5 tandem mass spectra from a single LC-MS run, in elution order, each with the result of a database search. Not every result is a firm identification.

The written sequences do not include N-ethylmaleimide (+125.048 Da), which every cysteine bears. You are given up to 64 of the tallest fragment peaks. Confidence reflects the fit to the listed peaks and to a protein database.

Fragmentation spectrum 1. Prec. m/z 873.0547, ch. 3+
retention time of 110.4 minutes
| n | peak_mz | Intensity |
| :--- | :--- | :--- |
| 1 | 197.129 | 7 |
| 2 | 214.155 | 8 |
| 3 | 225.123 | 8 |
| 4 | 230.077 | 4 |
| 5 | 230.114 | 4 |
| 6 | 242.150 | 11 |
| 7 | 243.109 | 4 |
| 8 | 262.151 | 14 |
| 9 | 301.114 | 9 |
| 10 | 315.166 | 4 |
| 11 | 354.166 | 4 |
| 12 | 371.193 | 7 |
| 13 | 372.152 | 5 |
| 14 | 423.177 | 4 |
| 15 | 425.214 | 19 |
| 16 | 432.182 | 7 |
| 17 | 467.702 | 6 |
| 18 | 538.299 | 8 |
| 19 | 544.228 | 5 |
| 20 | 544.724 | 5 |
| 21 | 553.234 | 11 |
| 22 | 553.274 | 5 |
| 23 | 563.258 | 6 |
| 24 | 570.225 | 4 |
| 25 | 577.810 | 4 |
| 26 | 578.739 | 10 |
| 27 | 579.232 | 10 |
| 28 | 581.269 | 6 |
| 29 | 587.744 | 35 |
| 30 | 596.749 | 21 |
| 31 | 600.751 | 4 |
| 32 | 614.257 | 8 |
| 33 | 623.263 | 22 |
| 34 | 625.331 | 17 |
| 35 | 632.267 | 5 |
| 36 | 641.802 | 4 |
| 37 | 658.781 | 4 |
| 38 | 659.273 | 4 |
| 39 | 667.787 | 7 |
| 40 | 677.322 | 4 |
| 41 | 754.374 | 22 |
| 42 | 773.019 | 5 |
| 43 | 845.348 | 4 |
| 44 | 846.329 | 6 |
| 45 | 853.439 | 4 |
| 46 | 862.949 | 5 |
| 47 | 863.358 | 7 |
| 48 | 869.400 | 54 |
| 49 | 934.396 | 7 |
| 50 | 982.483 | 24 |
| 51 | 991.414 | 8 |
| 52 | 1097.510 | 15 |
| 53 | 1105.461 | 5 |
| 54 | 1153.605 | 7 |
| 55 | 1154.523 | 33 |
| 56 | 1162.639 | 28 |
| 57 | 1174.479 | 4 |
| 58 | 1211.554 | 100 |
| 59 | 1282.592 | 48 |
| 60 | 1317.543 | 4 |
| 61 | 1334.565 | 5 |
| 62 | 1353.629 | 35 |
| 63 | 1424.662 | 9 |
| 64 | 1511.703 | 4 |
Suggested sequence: QLEGSSNM[Oxidation]AGNSAAAGGDIDESLYSR as its M+1 isotope (0.99)
Ions assigned: 214.16 is a2; 225.12 is b2-NH3; 230.08 is internal GGD; 230.11 is internal SAA; 242.15 is b2; 243.11 is internal AGN; 262.15 is y2; 301.11 is internal AGGD; 354.17 is b3-NH3; 371.19 is b3; 425.21 is y3; 538.30 is y4; 625.33 is y5; 641.80 is y12 2+; 677.32 is y13 2+; 754.37 is y6; 845.35 is b8-H2O; 846.33 is b8-NH3; 863.36 is b8; 869.40 is y7; 934.40 is b9; 982.48 is y8; 991.41 is b10; 1097.51 is y9; 1105.46 is b11; 1154.52 is y10; 1174.48 is b12-H2O; 1211.55 is y11; 1282.59 is y12; 1317.54 is b14-NH3; 1334.57 is b14; 1353.63 is y13; 1424.66 is y14; 1511.70 is y15

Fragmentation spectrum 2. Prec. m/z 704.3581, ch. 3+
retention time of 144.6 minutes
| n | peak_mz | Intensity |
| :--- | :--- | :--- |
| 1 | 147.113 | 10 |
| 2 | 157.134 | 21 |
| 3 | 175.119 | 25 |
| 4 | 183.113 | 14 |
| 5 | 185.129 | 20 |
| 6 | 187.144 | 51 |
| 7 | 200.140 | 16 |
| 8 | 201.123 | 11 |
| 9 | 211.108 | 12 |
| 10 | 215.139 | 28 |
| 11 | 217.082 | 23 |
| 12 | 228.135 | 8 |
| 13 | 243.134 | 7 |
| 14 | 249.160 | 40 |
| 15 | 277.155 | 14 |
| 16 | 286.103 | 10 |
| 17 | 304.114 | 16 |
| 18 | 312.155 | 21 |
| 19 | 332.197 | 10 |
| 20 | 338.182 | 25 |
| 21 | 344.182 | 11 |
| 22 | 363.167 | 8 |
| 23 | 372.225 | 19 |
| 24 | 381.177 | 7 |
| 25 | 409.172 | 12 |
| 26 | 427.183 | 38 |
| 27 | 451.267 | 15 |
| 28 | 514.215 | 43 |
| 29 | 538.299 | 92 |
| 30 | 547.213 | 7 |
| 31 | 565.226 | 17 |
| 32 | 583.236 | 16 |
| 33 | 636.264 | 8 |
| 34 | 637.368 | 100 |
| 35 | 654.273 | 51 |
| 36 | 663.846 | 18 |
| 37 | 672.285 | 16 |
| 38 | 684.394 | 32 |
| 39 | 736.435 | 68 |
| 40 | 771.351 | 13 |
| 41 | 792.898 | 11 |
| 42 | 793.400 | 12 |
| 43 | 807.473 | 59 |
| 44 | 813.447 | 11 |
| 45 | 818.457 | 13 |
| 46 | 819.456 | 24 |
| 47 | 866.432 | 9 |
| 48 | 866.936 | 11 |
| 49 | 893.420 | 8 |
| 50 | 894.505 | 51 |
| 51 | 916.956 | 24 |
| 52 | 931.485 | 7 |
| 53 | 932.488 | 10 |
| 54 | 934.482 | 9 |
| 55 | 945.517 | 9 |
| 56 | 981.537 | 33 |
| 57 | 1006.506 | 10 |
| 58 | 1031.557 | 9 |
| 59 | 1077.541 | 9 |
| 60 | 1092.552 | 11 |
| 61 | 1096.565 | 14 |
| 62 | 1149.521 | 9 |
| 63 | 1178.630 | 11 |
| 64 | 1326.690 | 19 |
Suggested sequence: YLTFTDSPYHTVPPTIEK as its M+2 isotope (0.65)
Ions assigned: 147.11 is y1; 249.16 is a2; 277.16 is b2; 684.39 is y6; 792.90 is y14 2+; 793.40 is y14 2+ iso1; 866.43 is y15 2+; 866.94 is y15 2+ iso1; 916.96 is y16 2+

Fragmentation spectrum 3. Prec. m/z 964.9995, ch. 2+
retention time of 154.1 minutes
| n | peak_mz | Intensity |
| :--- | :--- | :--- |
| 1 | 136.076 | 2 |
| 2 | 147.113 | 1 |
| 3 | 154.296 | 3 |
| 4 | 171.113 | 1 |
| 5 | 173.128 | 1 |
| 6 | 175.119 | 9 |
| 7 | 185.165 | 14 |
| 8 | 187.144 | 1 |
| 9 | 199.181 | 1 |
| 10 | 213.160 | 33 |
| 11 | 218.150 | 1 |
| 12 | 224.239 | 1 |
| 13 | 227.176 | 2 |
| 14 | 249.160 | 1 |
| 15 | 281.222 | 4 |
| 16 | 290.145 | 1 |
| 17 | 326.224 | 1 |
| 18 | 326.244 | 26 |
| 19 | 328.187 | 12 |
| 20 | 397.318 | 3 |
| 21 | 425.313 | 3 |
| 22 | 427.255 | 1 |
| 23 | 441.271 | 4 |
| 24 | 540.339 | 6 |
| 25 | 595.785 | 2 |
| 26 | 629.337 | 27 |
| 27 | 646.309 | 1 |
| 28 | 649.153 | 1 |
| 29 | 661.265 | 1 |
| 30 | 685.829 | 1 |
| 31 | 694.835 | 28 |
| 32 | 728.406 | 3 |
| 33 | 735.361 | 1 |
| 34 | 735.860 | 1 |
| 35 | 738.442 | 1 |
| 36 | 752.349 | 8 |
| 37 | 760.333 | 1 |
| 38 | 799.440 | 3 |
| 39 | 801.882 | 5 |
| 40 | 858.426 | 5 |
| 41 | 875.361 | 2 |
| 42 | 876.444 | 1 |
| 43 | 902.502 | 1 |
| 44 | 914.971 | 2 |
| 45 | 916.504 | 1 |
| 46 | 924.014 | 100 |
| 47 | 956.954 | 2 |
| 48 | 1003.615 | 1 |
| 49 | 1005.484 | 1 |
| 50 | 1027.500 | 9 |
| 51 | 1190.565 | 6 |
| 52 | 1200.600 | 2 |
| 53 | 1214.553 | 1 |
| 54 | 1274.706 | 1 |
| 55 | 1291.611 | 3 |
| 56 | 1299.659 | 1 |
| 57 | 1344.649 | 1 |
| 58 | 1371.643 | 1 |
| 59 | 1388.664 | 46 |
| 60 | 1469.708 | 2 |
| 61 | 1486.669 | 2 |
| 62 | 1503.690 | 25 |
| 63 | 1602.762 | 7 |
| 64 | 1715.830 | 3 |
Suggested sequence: VLLVDPTYCAVPNKDR as its M+1 isotope (0.99)
Ions assigned: 136.08 is Imm-Y; 171.11 is internal AV; 175.12 is y1; 185.17 is a2; 199.18 is internal LL-CO; 213.16 is b2; 227.18 is internal LL; 290.15 is y2; 326.24 is b3; 328.19 is internal LVD; 397.32 is a4; 425.31 is b4; 441.27 is internal LLVD; 540.34 is b5; 595.79 is y9 2+; 629.34 is y5; 646.31 is y10 2+; 661.27 is internal PTYCA; 685.83 is y11-H2O 2+; 694.84 is y11 2+; 728.41 is y6; 738.44 is b7; 752.35 is y12 2+; 760.33 is internal PTYCAV; 799.44 is y7; 801.88 is y13 2+; 858.43 is y14 2+; 914.97 is y15 2+; 1027.50 is y8; 1190.57 is y9; 1200.60 is b10; 1291.61 is y10; 1299.66 is b11; 1371.64 is y11-NH3; 1388.66 is y11; 1486.67 is y12-NH3; 1503.69 is y12; 1602.76 is y13; 1715.83 is y14

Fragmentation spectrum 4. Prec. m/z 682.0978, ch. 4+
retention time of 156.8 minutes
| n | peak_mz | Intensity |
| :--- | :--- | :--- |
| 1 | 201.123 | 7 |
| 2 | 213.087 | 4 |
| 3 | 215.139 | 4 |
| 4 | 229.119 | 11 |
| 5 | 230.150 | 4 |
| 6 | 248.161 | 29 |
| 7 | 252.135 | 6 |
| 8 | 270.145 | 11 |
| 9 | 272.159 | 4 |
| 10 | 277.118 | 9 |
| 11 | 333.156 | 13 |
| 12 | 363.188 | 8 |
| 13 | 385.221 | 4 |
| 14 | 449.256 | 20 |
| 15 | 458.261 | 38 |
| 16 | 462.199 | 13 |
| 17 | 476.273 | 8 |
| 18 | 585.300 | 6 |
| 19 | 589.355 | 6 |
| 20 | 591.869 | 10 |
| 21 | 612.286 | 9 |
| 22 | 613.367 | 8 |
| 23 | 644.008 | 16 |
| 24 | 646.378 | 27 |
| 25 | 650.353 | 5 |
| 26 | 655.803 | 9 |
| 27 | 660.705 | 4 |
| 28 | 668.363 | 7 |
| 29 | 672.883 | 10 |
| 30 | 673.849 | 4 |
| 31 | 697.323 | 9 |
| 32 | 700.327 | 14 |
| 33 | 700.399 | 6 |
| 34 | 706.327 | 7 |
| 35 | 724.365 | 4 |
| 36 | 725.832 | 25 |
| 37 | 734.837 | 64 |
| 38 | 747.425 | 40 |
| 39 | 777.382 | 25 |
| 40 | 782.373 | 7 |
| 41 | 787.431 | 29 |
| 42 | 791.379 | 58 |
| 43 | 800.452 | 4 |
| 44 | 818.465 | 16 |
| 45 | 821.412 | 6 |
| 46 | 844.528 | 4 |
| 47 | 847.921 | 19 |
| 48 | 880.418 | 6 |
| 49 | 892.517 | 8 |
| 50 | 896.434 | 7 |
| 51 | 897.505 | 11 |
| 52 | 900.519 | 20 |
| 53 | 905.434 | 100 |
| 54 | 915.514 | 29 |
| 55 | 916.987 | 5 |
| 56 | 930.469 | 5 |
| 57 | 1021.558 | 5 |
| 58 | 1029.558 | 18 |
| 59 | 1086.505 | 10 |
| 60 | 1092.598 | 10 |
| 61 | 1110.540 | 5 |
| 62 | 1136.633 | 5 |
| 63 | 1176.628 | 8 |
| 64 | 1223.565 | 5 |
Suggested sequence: RIDAEN[Deamidated]GSIEHSTGILDPATGLIDTK as its M+1 isotope (0.90)
Ions assigned: 201.12 is internal SI; 213.09 is internal DP; 229.12 is internal ID; 230.15 is y2-H2O; 248.16 is y2; 252.14 is internal PAT-H2O; 270.15 is internal PAT; 272.16 is internal TGI; 363.19 is y3; 385.22 is b3; 449.26 is y9-H2O 2+; 458.26 is y9 2+; 476.27 is y4; 585.30 is b5; 589.36 is y5; 612.29 is b11 2+; 646.38 is y6; 655.80 is b12 2+; 697.32 is b13-H2O 2+; 700.33 is b6; 706.33 is b13 2+; 725.83 is b14-H2O 2+; 734.84 is b14 2+; 747.43 is y7; 782.37 is b15-H2O 2+; 791.38 is b15 2+; 800.45 is y8-H2O; 818.47 is y8; 847.92 is b16 2+; 896.43 is b17-H2O 2+; 897.51 is y9-H2O; 905.43 is b17 2+; 915.51 is y9; 1086.51 is b10; 1223.57 is b11

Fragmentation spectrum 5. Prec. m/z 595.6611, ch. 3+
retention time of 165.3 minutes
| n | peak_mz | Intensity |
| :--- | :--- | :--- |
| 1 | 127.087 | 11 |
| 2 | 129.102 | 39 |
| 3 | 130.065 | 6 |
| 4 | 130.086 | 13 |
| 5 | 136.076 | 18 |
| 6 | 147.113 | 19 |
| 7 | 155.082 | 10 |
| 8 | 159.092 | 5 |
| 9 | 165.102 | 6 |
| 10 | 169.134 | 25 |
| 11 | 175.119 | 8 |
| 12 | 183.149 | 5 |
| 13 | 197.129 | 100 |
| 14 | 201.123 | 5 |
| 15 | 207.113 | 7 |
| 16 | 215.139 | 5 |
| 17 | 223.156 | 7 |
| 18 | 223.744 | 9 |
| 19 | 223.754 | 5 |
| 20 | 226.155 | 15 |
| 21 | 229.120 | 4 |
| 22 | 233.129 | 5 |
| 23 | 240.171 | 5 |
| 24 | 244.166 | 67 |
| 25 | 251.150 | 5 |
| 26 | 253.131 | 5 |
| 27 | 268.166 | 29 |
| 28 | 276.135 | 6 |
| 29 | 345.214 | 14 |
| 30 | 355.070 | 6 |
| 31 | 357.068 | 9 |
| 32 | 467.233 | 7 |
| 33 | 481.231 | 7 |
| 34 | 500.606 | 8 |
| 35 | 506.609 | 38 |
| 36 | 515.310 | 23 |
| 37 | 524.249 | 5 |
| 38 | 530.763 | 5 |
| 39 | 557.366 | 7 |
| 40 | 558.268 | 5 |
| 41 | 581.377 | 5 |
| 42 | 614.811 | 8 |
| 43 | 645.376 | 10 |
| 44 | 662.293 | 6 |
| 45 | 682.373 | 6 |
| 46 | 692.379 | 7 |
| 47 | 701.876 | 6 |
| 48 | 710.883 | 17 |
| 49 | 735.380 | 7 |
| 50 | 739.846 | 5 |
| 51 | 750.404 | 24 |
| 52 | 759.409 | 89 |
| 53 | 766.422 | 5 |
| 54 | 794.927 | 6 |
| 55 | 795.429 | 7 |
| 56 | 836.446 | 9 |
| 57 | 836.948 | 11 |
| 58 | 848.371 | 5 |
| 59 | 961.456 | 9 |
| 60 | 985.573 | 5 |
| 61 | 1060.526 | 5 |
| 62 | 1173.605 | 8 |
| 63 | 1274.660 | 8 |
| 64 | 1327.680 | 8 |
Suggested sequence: [Delta:H(2)C(2)]-LGAPGSGPHEWLVLTPK (0.75)
Ions assigned: 127.09 is internal PG-CO; 129.10 is y1-H2O; 130.09 is y1-NH3; 147.11 is y1; 155.08 is internal PG; 159.09 is Imm-W; 169.13 is a2; 197.13 is b2; 215.14 is internal LT; 226.16 is y2-H2O; 240.17 is a3; 244.17 is y2; 268.17 is b3; 345.21 is y3; 506.61 is y14 3+; 557.37 is y5; 558.27 is b11 2+; 614.81 is b12 2+; 682.37 is y12 2+; 701.88 is y13-H2O 2+; 710.88 is y13 2+; 750.40 is y14-H2O 2+; 759.41 is y14 2+; 794.93 is y15 2+; 795.43 is y15 2+ iso1; 985.57 is y8; 1327.68 is b13

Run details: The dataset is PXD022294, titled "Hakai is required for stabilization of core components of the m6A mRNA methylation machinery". Taxon: Drosophila melanogaster. Sample conditions: strain: S2R+; material: cells; genotype: control knockdown (lacZ dsRNA). Proteins were digested with trypsin. For these measurements the instrument was Q Exactive Plus and fragmentation was done by HCD.